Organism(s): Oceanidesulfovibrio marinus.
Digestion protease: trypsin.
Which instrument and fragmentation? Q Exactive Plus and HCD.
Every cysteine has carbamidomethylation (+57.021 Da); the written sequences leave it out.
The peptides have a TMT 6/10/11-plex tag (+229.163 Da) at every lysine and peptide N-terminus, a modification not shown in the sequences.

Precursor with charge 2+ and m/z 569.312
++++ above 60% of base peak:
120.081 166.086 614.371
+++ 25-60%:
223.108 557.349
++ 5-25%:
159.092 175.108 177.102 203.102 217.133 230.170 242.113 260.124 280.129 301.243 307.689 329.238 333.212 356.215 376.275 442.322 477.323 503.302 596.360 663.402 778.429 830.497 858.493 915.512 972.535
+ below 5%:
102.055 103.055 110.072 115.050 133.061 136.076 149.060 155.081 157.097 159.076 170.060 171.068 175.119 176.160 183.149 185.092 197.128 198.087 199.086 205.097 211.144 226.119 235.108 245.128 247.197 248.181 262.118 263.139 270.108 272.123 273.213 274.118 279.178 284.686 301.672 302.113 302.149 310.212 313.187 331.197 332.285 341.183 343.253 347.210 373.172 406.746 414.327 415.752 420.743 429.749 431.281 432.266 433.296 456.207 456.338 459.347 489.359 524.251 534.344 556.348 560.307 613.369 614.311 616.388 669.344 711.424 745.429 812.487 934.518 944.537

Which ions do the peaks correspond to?
166.086,y1
223.108,y2
280.129,y3
524.251,y5
329.238,b1
442.322,b2
557.349,b3
614.371,b4
711.424,b5
858.493,b6
915.512,b7
972.535,b8
205.097,y2-H2O
262.118,y3-H2O
596.360,b4-H2O
301.243,a1
414.327,a2
830.497,a6
944.537,a8
560.307,prec-H2O++
115.050,internal GG
155.081,internal GP
217.133,internal PF-CO
245.128,internal PF
270.108,internal DGP
302.149,internal GPF
120.081,imm(F)
230.170,whole tag

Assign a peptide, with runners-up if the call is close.
VIDGPFGGF, 99%

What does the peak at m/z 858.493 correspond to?
At m/z 858.493: b6, corresponding to the first 6 residues (VIDGPF), charge 1+.